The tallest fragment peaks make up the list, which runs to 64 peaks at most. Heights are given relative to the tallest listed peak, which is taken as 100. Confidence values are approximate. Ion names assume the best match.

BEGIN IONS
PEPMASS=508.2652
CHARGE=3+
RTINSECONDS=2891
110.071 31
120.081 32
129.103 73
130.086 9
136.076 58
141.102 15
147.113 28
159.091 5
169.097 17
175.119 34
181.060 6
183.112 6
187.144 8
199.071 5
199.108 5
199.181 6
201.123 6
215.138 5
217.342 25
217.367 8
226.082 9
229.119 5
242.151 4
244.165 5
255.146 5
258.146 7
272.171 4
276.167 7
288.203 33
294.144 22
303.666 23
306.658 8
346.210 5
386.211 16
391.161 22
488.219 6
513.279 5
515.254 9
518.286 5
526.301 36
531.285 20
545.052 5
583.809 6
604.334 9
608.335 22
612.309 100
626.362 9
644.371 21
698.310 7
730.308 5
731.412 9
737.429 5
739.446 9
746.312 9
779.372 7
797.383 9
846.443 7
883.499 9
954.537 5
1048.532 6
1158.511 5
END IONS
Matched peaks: y1 +K at 147.113, y3 +AQ at 346.210, y5 +VY at 608.335, y7 +FK at 883.499, y8 +A at 954.537, y9^2 +P at 526.301, y10^2 +D at 583.809, y1-18 at 129.103, y1-17 at 130.086, y2-17 at 258.146, b2-18 at 226.082, immonium F at 120.081, immonium Y at 136.076
Candidate: ENLDPAFKVYAQK (0.90)
Calculated mass: 1521.7827 Da; Precursor error: -5.9 ppm; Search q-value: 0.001; Protein: Serine hydroxymethyltransferase (glyA, Q8DU67); Residues: 277-289; Precursor neutral mass: 1521.774 Da; Residues whose order the peaks leave open: E1-L3, F7-K8, V9-Y10, A11-Q12
Further peaks fit a co-eluting peptide: KYFDGSVIPENPR, charge 3, m/z 507.93; its peaks: y1 at 175.119, y2 at 272.171, y3 at 386.211, y4 at 515.254, y5 at 612.309, b6 at 698.310, b7 at 797.383

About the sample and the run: The sample was taken from Streptococcus mutans serotype C. Experimental condition: material: cytoplasmic membrane; medium: Terleckyj defined medium; genotype: wild type. Proteolytic enzyme: trypsin. Measurements were performed with Q Exactive HF as the instrument.